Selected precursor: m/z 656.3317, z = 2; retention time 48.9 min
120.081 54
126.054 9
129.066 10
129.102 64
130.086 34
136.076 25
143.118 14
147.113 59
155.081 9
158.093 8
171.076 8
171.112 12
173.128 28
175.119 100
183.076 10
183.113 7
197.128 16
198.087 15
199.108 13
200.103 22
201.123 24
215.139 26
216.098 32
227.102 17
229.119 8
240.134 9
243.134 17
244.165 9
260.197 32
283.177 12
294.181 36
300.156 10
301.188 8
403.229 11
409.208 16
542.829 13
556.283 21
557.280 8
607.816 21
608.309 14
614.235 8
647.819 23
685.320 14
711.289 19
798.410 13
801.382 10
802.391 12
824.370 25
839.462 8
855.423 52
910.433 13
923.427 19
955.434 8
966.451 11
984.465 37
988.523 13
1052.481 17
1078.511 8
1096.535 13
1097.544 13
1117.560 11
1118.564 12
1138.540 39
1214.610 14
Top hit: PPEEEEIVELK
Certainty: strong, 90%
Mods: none
Formula: C58H94N12O22
Calculated monoisotopic mass: 1310.6606 Da
Precursor mass error: -8.9 ppm
Intensity explained: 29%
Bond coverage: 8 of 10
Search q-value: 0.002
Precursor neutral mass: 1310.649 Da
Termini: one end was not made by the enzyme
Order not shown by the fragments: none
Marked peaks:
m/z 129.102: y1-18
m/z 130.086: y1-17
m/z 147.113: y1
m/z 260.197: y2
m/z 607.816: y10(2+)
m/z 614.235: int. PEEEE
m/z 647.819: prec-17(2+)
m/z 711.289: b6
m/z 824.370: b7
m/z 923.427: b8
m/z 988.523: y8
m/z 1052.481: b9
m/z 1117.560: y9
m/z 1118.564: y9 iso1
m/z 1214.610: y10

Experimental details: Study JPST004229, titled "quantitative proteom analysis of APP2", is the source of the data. The analysed material came from Arabidopsis thaliana. Protein cleavage by trypsin. Fragmentation was carried out by HCD, with Orbitrap Exploris 480 as the instrument.